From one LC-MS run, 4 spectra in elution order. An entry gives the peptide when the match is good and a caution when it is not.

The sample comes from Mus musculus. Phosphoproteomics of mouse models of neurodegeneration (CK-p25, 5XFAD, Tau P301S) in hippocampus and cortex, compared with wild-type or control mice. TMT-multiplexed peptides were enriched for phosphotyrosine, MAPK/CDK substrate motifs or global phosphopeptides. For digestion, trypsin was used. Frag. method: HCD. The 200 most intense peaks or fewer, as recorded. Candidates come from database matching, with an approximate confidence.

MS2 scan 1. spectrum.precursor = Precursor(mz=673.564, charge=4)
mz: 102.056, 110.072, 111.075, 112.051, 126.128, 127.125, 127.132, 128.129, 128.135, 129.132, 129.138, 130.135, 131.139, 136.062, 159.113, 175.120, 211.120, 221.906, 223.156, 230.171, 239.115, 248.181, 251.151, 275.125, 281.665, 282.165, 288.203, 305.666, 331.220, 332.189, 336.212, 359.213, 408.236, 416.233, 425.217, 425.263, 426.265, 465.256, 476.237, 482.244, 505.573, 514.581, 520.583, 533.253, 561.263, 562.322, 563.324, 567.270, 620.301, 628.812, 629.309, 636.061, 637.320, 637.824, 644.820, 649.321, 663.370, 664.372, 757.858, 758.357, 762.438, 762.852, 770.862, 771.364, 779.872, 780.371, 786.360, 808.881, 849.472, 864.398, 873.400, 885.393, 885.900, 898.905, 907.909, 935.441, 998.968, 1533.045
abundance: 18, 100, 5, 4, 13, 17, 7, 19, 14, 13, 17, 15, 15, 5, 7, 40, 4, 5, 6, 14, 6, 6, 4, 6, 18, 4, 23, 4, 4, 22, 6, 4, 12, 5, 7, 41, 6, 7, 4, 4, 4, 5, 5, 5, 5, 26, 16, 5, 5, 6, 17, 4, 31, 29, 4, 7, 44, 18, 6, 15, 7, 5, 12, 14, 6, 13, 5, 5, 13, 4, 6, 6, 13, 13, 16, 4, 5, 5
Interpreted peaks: 175.120 y1 +R, 288.203 y2 +I, 425.263 y3 +H, 562.322 y4 +H, 281.665 y4++, 663.370 y5 +T, 332.189 y5++, 762.438 y6 +V, 849.472 y7 +S, 359.213 b1 +[TMT6plex]-E, 336.212 b3++ +RR, 465.256 b5++ +EE, 637.320 b8++ +QTD, 425.217 b8+++, 408.236 y3-NH3, 416.233 y7-H2O++, 567.270 y10-NH3++, 628.812 b8-NH3++, 779.872 b11-H3PO4++, 331.220 a1, 211.120 internal TH-CO, 223.156 internal HI-CO, 239.115 internal TH, 251.151 internal HI, 275.125 internal HH, 102.056 E immonium, 110.072 H immonium, 230.171 tag ion, 126.128 reporter ion, 127.125 reporter ion, 127.132 reporter ion, 128.129 reporter ion, 128.135 reporter ion, 129.132 reporter ion, 129.138 reporter ion, 130.135 reporter ion, 131.139 reporter ion, 111.075 H immonium isotope, 282.165 y4++ isotope, 426.265 y3 isotope, 563.324 y4 isotope, 637.824 b8++ isotope, 664.372 y5 isotope
Possible sequences:
#1 [TMT6plex]-ERREEQTDTS[Phospho]DGESVTHHIR | 55%
#2 [TMT6plex]-ERREEQTDT[Phospho]SDGESVTHHIR | 40%
Positional isomers that this scan does not fully resolve.
Organism: Mus musculus

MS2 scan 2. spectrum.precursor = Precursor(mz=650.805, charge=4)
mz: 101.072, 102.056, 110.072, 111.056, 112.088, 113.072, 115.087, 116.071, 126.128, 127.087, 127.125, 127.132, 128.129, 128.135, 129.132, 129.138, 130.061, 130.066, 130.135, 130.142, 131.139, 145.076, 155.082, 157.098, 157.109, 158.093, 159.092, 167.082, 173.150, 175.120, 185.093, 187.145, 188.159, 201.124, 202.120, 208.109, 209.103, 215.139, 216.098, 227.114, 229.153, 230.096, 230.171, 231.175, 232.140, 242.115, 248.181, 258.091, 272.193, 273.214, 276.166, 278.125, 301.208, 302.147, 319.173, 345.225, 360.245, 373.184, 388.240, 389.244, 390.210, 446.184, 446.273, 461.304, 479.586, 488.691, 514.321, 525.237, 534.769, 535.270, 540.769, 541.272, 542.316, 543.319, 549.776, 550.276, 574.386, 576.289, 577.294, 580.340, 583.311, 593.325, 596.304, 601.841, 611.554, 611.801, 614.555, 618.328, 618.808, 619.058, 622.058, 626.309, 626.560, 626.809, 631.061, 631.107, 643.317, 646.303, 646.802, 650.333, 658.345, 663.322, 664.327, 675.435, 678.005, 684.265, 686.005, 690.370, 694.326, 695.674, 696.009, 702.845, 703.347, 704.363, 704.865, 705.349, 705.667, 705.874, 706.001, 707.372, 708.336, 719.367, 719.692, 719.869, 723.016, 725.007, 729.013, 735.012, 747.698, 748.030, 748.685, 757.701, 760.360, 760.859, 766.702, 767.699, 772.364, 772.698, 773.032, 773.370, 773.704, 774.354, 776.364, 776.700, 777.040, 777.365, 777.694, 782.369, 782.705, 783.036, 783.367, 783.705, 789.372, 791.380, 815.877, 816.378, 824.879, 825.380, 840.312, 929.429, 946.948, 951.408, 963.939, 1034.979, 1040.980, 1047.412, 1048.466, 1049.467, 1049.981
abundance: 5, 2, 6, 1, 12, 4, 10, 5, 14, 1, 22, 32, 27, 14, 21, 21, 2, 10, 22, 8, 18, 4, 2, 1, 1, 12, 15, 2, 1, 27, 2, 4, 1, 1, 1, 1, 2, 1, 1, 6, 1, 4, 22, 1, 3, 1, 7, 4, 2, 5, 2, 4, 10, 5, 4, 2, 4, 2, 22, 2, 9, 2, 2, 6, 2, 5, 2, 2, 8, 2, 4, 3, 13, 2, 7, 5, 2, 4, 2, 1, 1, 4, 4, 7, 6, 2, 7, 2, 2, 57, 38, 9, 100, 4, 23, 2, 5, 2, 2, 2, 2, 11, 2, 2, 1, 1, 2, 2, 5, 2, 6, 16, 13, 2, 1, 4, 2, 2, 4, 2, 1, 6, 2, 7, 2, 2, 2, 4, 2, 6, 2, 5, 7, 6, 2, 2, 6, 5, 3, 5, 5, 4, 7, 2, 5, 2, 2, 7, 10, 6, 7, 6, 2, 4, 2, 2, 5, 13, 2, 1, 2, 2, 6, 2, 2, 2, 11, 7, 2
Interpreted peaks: 175.120 y1 +R, 319.173 y3 +GS, 390.210 y4 +A, 576.289 y5 +W, 663.322 y6 +S, 791.380 y7 +Q, 951.408 y8 +C[Carbamidomethyl], 1048.466 y9 +P, 646.303 y11++ +SR, 702.845 y12++ +I, 760.360 y13++ +D, 824.879 y14++ +E, 301.208 b1 +[TMT6plex]-A, 388.240 b2 +S, 542.316 b4 +PG, 157.109 y1-H2O, 158.093 y1-NH3, 302.147 y3-NH3, 373.184 y4-NH3, 774.354 y7-NH3, 694.326 y12-NH3++, 815.877 y14-H2O++, 549.776 b9-H3PO4++, 273.214 a1, 360.245 a2, 514.321 a4, 626.309 parent-H3PO4++++, 216.098 internal AGS, 242.115 internal SPG, 101.072 Q immonium, 102.056 E immonium, 112.088 R-NH3 immonium, 159.092 W immonium, 230.171 tag ion, 126.128 reporter ion, 127.125 reporter ion, 127.132 reporter ion, 128.129 reporter ion, 128.135 reporter ion, 129.132 reporter ion, 129.138 reporter ion, 130.135 reporter ion, 130.142 reporter ion, 131.139 reporter ion, 231.175 tag ion isotope, 389.244 b2 isotope, 543.319 b4 isotope, 550.276 b9-H3PO4++ isotope, 577.294 y5 isotope, 646.802 y11++ isotope, 664.327 y6 isotope, 703.347 y12++ isotope, 760.859 y13++ isotope, 816.378 y14-H2O++ isotope, 1049.467 y9 isotope
Possible sequences:
#1 [TMT6plex]-ASPGSS[Phospho]REDISRPC[Carbamidomethyl]QSWAGSR | 55%
#2 [TMT6plex]-ASPGS[Phospho]SREDISRPC[Carbamidomethyl]QSWAGSR | 45%
Positional isomers that this scan does not fully resolve.
Organism: Mus musculus

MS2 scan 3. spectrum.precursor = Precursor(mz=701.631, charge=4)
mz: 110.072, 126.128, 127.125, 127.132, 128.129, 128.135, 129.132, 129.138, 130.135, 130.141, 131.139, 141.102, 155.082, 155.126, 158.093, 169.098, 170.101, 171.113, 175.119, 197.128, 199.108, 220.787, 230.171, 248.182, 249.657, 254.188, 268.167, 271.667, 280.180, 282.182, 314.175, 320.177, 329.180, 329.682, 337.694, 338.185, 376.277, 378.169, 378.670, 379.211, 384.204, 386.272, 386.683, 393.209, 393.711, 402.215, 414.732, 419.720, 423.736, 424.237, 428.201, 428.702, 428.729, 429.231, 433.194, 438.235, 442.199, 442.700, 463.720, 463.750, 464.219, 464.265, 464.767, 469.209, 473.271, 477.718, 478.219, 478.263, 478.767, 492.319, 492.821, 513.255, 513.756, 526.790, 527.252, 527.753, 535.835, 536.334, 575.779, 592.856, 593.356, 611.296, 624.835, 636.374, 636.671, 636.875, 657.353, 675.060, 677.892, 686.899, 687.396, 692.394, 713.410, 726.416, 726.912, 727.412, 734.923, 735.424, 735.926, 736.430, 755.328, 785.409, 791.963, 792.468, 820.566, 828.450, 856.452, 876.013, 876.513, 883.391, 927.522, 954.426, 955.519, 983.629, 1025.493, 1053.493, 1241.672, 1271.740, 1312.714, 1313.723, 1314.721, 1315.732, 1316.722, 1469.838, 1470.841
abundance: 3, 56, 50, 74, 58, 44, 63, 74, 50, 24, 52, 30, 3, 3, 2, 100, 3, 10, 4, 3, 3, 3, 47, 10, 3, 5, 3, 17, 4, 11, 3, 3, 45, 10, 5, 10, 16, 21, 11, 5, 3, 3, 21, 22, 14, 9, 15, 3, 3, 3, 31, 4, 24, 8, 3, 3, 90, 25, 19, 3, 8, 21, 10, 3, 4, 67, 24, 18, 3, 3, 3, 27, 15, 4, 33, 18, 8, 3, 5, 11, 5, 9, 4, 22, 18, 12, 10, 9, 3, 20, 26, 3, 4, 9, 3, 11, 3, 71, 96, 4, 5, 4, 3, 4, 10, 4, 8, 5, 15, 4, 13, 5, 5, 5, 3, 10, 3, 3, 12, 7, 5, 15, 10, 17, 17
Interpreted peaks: 376.277 y1 +K[TMT6plex], 820.566 y3 +SK[TMT6plex], 983.629 y4 +Y, 492.319 y4++, 535.835 y5++ +S, 592.856 y6++ +N, 1271.740 y7 +S, 636.374 y7++, 686.899 y8++ +T, 1469.838 y9 +P, 735.424 y9++, 791.963 y10++ +I, 876.013 y12++ +PA, 386.272 b1 +[TMT6plex]-R, 755.328 b4 +SS[Phospho]D, 378.169 b4++, 883.391 b5 +Q, 442.199 b5++, 954.426 b6 +A, 477.718 b6++, 1053.493 b7 +V, 527.252 b7++, 575.779 b8++ +P, 611.296 b9++ +A, 677.892 y8-H2O++, 726.416 y9-H2O++, 271.667 b3-H3PO4++, 657.353 b4-H3PO4, 329.180 b4-H3PO4++, 785.409 b5-H3PO4, 393.209 b5-H3PO4++, 433.194 b5-H2O++, 856.452 b6-H3PO4, 428.729 b6-H3PO4++, 469.209 b6-NH3++, 955.519 b7-H3PO4, 478.263 b7-H3PO4++, 526.790 b8-H3PO4++, 1025.493 a7, 141.102 internal PA-CO, 169.098 internal PA, 171.113 internal AV, 197.128 internal VP, 199.108 internal PT, 268.167 internal AVP, 282.182 internal PAI, 230.171 tag ion, 126.128 reporter ion, 127.125 reporter ion, 127.132 reporter ion, 128.129 reporter ion, 128.135 reporter ion, 129.132 reporter ion, 129.138 reporter ion, 130.135 reporter ion, 130.141 reporter ion, 131.139 reporter ion, 170.101 internal PA isotope, 329.682 b4-H3PO4++ isotope, 378.670 b4++ isotope, 393.711 b5-H3PO4++ isotope, 429.231 b6-H3PO4++ isotope, 442.700 b5++ isotope, 478.219 b6++ isotope, 478.767 b7-H3PO4++ isotope, 492.821 y4++ isotope, 527.753 b7++ isotope, 536.334 y5++ isotope, 593.356 y6++ isotope, 636.875 y7++ isotope, 687.396 y8++ isotope, 726.912 y9-H2O++ isotope, 735.926 y9++ isotope, 736.430 y9++ 2nd isotope, 792.468 y10++ isotope, 1470.841 y9 isotope
Possible sequences:
#1 [TMT6plex]-RSS[Phospho]DQAVPAIPTSNSYSK[TMT6plex]K[TMT6plex] | 50%
#2 [TMT6plex]-RS[Phospho]SDQAVPAIPTSNSYSK[TMT6plex]K[TMT6plex] | 45%
Positional isomers that this scan does not fully resolve.
Organism: Mus musculus

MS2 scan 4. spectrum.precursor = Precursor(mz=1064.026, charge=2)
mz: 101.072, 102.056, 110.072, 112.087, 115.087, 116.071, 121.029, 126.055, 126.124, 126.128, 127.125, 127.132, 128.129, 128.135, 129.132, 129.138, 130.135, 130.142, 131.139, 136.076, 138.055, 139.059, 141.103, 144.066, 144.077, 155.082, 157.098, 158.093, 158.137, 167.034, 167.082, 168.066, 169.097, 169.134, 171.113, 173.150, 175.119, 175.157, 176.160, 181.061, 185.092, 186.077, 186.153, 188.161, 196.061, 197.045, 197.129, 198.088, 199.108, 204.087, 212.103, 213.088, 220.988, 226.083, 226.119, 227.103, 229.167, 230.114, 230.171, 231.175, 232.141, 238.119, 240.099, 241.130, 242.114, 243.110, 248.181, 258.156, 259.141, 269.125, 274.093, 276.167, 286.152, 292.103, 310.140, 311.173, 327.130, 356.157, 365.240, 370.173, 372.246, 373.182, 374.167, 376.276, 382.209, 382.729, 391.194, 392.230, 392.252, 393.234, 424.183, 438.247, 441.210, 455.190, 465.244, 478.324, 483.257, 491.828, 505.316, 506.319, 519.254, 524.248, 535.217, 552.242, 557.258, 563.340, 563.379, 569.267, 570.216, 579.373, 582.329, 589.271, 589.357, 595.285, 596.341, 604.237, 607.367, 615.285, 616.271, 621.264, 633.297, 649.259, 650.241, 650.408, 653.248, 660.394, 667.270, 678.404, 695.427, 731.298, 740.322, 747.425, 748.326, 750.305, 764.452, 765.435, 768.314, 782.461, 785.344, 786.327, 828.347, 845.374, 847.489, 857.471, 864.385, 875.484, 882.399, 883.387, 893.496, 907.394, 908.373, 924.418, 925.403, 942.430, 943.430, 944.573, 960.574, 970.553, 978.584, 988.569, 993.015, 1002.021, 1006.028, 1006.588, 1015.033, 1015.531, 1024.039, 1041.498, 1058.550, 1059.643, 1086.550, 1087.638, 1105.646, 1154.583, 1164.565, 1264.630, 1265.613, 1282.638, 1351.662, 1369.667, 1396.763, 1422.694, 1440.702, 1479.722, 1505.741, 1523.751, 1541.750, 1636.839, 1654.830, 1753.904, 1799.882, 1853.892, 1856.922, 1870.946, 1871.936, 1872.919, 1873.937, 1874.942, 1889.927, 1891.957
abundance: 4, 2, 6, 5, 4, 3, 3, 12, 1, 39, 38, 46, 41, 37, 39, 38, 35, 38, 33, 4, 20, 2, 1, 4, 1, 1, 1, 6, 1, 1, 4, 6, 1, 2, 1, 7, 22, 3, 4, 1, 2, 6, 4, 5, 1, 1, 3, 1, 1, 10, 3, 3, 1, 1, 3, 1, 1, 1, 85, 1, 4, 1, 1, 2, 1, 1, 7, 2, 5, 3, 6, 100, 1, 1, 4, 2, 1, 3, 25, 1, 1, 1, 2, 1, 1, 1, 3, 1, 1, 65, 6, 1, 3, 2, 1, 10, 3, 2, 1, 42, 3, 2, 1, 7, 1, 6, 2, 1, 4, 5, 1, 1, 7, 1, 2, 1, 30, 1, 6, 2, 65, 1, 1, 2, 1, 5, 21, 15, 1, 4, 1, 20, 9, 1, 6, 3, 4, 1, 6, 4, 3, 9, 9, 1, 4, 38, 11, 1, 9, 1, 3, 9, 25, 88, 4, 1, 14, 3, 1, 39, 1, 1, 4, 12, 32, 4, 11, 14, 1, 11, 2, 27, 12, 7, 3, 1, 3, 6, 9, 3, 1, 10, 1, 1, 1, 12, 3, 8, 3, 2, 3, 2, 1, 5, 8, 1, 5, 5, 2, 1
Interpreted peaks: 175.119 y1 +R, 276.167 y2 +T, 391.194 y3 +D, 519.254 y4 +Q, 633.297 y5 +N, 748.326 y6 +D, 845.374 y7 +P, 942.430 y8 +P, 1041.498 y9 +V, 1154.583 y10 +L, 1282.638 y11 +Q, 393.234 b1 +[TMT6plex]-Y, 506.319 b2 +L, 607.367 b3 +T, 678.404 b4 +A, 1086.550 b7 +S[Phospho]QL, 158.093 y1-NH3, 258.156 y2-H2O, 259.141 y2-NH3, 373.182 y3-H2O, 374.167 y3-NH3, 615.285 y5-H2O, 616.271 y5-NH3, 731.298 y6-NH3, 828.347 y7-NH3, 924.418 y8-H2O, 925.403 y8-NH3, 1264.630 y11-H2O, 1265.613 y11-NH3, 1351.662 y12-H3PO4, 1422.694 y13-H3PO4, 1523.751 y14-H3PO4, 1636.839 y15-H3PO4, 589.357 b3-H2O, 660.394 b4-H2O, 747.425 b5-H3PO4, 875.484 b6-H3PO4, 988.569 b7-H3PO4, 1087.638 b8-H3PO4, 1396.763 b11-H3PO4, 1753.904 b14-H3PO4, 365.240 a1, 478.324 a2, 579.373 a3, 650.408 a4, 1058.550 a7, 1015.033 parent-H3PO4++, 169.134 internal VP-CO, 185.092 internal PD-CO, 197.129 internal VP, 213.088 internal PD, 243.110 internal NQ, 310.140 internal PPD, 327.130 internal PDN, 424.183 internal PPDN, 455.190 internal PDNQ, 552.242 internal PPDNQ, 570.216 internal PDNQD, 667.270 internal PPDNQD, 101.072 Q immonium, 112.087 R-NH3 immonium, 136.076 Y immonium, 230.171 tag ion, 126.124 reporter ion, 126.128 reporter ion, 127.125 reporter ion, 127.132 reporter ion, 128.129 reporter ion, 128.135 reporter ion, 129.132 reporter ion, 129.138 reporter ion, 130.135 reporter ion, 130.142 reporter ion, 131.139 reporter ion, 231.175 tag ion isotope, 943.430 y8 isotope, 1015.531 parent-H3PO4++ isotope
Possible sequences:
#1 [TMT6plex]-YLTAS[Phospho]QLVPPDNQDTR | 99%
Mods: a TMT 6/10/11-plex tag on the N-terminus and phosphorylation on S5 | Bonds covered: 15 of 15 | Organism: Mus musculus | Order taken from the database: none